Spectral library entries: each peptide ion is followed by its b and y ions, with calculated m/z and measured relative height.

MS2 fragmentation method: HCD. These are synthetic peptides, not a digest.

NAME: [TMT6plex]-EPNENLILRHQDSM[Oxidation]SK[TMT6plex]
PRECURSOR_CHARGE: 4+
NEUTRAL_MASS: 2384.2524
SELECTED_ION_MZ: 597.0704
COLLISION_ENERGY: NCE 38
Ion m/z,Rel. Int.,assignment
359.213,100,b1
570.308,98,b3
463.308,91,y2
813.394,82,b5
699.351,77,b4
673.856,65,y9++
730.398,58,y10++
376.276,47,y1
723.407,22,b10++
654.877,21,b9++
456.266,20,b2
926.478,20,b6
563.635,19,b12+++
697.375,18,y4
786.940,16,y11++
787.436,15,b11++
617.314,14,y8++
844.950,11,b12++
610.343,9,y3
592.646,8,b13+++
843.962,8,y12++
487.268,5,y10+++
539.263,5,y7++
525.293,4,b11+++
524.962,3,y11+++
1039.562,3,b7

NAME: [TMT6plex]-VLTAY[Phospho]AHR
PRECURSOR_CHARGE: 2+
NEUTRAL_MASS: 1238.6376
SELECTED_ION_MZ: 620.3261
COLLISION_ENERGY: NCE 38
Ion m/z,Rel. Int.,assignment
175.119,100,y1
329.239,45,b1
911.414,31,y7
442.323,22,b2
798.329,18,y6
614.407,16,b4
928.474,15,b6
1065.533,15,b7
857.437,13,b5
543.370,12,b3
312.178,9,y2
697.282,8,y5
533.270,6,b7++
383.215,4,y3
626.245,3,y4

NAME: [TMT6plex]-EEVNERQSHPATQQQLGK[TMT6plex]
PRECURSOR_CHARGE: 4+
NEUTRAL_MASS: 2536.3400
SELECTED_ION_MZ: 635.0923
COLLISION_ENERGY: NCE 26
Ion m/z,Rel. Int.,assignment
664.663,100,b15+++
433.297,65,y2
621.976,54,b14+++
702.357,52,b16+++
669.834,42,b9++
546.381,41,y3
674.440,23,y4
579.290,17,b13+++
600.351,17,y9++
753.879,15,b11++
868.432,15,b13++
932.461,11,b14++
802.498,9,y5
502.921,6,b11+++
804.402,6,b12++
376.276,5,y1
536.604,5,b12+++
721.364,4,b17+++
273.694,3,y3++
401.753,3,y5++
516.306,3,y7++
996.490,3,b15++
337.724,2,y4++
684.038,2,y16+++
1031.605,2,y7
446.892,1,b9+++
465.782,1,y6++

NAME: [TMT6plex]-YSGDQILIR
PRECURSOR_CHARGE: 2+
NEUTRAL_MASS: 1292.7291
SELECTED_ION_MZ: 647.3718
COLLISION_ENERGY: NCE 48
Ion m/z,Rel. Int.,assignment
175.119,100,y1
652.314,98,b4
780.373,59,b5
642.430,34,y5
393.234,26,b1
537.287,17,b3
288.203,14,y2
480.266,13,b2
401.287,11,y3
893.457,9,b6
514.371,6,y4
901.510,6,y8
814.478,3,y7
757.457,1,y6
1006.541,1,b7

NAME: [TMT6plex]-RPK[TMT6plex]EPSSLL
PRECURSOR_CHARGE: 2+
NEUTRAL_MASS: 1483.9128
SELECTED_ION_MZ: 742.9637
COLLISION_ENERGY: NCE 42
Ion m/z,Rel. Int.,assignment
386.271,100,b1
485.316,61,b4++
620.874,41,b7++
1099.656,29,y8
577.358,22,b6++
516.303,12,y5
677.416,10,b8++
245.186,8,y2
533.842,8,b5++
132.102,6,y1
483.324,5,b2

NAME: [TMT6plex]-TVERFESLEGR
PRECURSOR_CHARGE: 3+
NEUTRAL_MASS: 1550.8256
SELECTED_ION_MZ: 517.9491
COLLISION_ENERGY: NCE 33
Ion m/z,Rel. Int.,assignment
660.854,100,b9++
232.140,64,y2
561.299,35,y5
689.364,31,b10++
175.119,24,y1
497.259,24,y8++
596.332,21,b8++
358.219,19,b4++
690.342,19,y6
496.274,18,b6++
559.329,16,b3
837.410,16,y7
430.286,14,b2
539.790,14,b7++
474.267,9,y4
361.183,8,y3
611.315,6,y10++
331.218,4,b1
431.753,1,b5++

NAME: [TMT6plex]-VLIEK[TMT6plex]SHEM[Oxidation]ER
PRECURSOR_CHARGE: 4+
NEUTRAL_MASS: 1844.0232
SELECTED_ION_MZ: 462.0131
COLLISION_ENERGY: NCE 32
Ion m/z,Rel. Int.,assignment
564.873,100,b6++
521.357,56,b5++
442.323,51,b2
580.240,24,y4
555.407,22,b3
175.119,16,y1
465.618,16,b8+++
329.239,15,b1
684.449,13,b4
633.403,11,b7++
422.604,9,b7+++
451.197,9,y3
645.819,9,y8++
506.271,7,y10+++
717.298,7,y5
304.162,5,y2
359.153,5,y5++
387.868,4,y7+++
402.669,4,y6++
514.630,4,b9+++
557.644,4,b10+++
581.298,4,y7++
702.361,4,y9++
758.903,4,y10++
804.331,4,y6
697.924,2,b8++

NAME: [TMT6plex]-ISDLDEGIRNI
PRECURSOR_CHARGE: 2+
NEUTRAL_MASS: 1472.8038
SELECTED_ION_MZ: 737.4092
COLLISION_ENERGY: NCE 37
Ion m/z,Rel. Int.,assignment
701.394,100,y6
773.424,100,b5
545.313,91,b3
343.254,53,b1
572.352,53,y5
929.505,34,y8
959.488,32,b7
614.840,31,b9++
1131.564,21,y10
902.467,19,b6
658.397,18,b4
816.421,16,y7
430.286,13,b2
671.862,13,b10++
246.145,9,y2
1072.572,9,b8
402.246,7,y3
515.330,3,y4
132.102,1,y1

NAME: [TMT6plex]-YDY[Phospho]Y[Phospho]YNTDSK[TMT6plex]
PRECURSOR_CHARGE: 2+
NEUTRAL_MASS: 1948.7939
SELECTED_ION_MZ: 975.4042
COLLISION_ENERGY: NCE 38
Ion m/z,Rel. Int.,assignment
463.308,100,y2
508.260,60,b2
393.234,32,b1
376.276,29,y1
679.382,15,y4
578.335,14,y3
751.290,14,b3
793.425,14,y5
994.320,12,b4
956.489,11,y6
1487.501,11,b8
1157.383,6,b5
1271.426,5,b6
1199.518,3,y7
1442.548,2,y8

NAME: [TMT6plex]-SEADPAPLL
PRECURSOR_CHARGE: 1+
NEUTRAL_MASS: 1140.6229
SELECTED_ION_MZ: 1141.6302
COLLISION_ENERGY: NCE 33
Ion m/z,Rel. Int.,assignment
632.309,100,b4
800.399,23,b6
446.245,11,b2
342.239,10,y3
517.282,9,b3
729.362,9,b5
317.202,4,b1
1010.536,4,b8
510.329,2,y5
413.276,1,y4
897.452,1,b7

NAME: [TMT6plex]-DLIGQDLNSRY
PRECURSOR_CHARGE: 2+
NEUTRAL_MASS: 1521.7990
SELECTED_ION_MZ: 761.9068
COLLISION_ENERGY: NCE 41
Ion m/z,Rel. Int.,assignment
345.197,100,b1
458.281,62,b2
871.472,54,b6
571.365,47,b3
652.341,47,y5
628.387,18,b4
1178.616,17,y10
952.448,14,y8
756.445,11,b5
425.214,7,y3
1065.532,7,y9
338.182,5,y2
539.257,5,y4
984.556,5,b7
182.081,4,y1
767.368,4,y6
1185.631,4,b9
671.370,3,b10++
1098.599,3,b8
895.427,1,y7

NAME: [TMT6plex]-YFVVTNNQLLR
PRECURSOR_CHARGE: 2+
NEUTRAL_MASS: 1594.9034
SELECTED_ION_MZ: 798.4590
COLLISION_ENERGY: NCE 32
Ion m/z,Rel. Int.,assignment
1203.684,100,y10
393.234,85,b1
540.302,68,b2
639.370,68,b3
738.439,68,b4
957.548,58,y8
858.479,53,y7
175.119,52,y1
1056.616,50,y9
1195.631,24,b8
839.486,23,b5
1421.799,19,b10
953.529,18,b6
1067.572,14,b7
1308.715,14,b9
757.432,11,y6
288.203,6,y2
401.287,6,y3
529.346,6,y4
643.389,6,y5

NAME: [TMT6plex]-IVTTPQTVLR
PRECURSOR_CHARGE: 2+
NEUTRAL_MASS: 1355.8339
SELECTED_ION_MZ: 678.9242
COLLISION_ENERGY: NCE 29
Ion m/z,Rel. Int.,assignment
1014.594,100,y9
343.254,67,b1
915.526,50,y8
175.119,33,y1
442.323,33,b2
644.418,33,b4
713.430,33,y6
1182.729,17,b9

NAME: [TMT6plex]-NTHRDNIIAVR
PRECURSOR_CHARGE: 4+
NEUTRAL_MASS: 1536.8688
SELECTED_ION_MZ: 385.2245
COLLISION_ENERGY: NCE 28
Ion m/z,Rel. Int.,assignment
484.249,100,b6++
345.224,62,y3
175.119,28,y1
427.228,24,b5++
458.309,22,y4
540.791,13,b7++
323.168,10,b6+++
274.187,7,y2
285.154,7,b5+++
344.213,3,b1
369.714,3,b4++
445.261,3,b2
478.785,2,y8++
967.491,2,b6
547.315,1,y9++
582.320,1,b3